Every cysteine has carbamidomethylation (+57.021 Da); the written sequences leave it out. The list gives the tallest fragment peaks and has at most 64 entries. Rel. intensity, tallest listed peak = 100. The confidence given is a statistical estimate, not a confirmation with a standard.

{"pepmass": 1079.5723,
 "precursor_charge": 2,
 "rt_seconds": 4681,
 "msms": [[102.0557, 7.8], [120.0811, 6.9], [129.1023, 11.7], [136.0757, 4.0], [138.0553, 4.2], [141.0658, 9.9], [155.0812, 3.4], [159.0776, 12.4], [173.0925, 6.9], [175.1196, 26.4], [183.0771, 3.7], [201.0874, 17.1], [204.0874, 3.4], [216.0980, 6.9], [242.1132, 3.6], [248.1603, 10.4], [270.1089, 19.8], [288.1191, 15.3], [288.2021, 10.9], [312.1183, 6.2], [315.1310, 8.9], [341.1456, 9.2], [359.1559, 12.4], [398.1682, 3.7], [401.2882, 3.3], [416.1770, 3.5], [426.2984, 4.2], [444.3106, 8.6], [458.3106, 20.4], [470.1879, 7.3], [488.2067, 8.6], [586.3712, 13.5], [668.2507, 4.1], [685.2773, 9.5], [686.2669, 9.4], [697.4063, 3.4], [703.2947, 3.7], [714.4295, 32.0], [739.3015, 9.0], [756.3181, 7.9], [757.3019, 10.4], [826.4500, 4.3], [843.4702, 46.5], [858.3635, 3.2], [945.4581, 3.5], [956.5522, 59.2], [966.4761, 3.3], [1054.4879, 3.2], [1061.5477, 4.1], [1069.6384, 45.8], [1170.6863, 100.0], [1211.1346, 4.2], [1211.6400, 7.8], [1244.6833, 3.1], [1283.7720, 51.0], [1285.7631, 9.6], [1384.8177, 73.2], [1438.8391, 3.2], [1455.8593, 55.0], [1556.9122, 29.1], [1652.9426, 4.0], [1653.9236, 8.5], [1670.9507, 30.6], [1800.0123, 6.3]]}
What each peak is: Imm-E at 102.0557, b2-H2O at 141.0658, internal TA-H2O at 155.0812, b2 at 159.0776, internal TA at 173.0925, y1 at 175.1196, internal EA-H2O at 183.0771, internal EA at 201.0874, internal NT at 216.0980, b3-H2O at 270.1089, b3 at 288.1191, y2 at 288.2021, internal AEN at 315.1310, b4-H2O at 341.1456, b4 at 359.1559, y3 at 401.2882, internal AENT at 416.1770, y4 at 458.3106, b5-H2O at 470.1879, b5 at 488.2067, y5 at 586.3712, b7-H2O at 685.2773, b7-NH3 at 686.2669, y6-NH3 at 697.4063, b7 at 703.2947, y6 at 714.4295, b8-H2O at 756.3181, b8-NH3 at 757.3019, y7-NH3 at 826.4500, y7 at 843.4702, b9-NH3 at 858.3635, y8 at 956.5522, y9 at 1069.6384, y10 at 1170.6863, y11 at 1283.7720, y12 at 1384.8177, y13-NH3 at 1438.8391, y13 at 1455.8593, y14 at 1556.9122, y15-H2O at 1652.9426, y15-NH3 at 1653.9236, y15 at 1670.9507, y16 at 1800.0123
Candidates, best first:
1. GTEAENTATLTLLEQQGLIR	99%
Modified residues: none; Formula: C91H156N26O34; Calculated mass: 2157.1277 Da; Matched intensity: 87%; Protein: Phosphoenolpyruvate carboxykinase [GTP], mitochondrial (PCK2, Q16822); Taxon: Homo sapiens; Precursor neutral mass: 2157.130 Da; Stretches of unproven order: G1-T2

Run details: The sample originates from Homo sapiens. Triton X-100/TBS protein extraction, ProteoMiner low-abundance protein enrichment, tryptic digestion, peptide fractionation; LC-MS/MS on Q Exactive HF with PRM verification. Sample conditions: material: liver tissue; method: LC-MS/MS, Q Exactive HF. Fragmentation by HCD.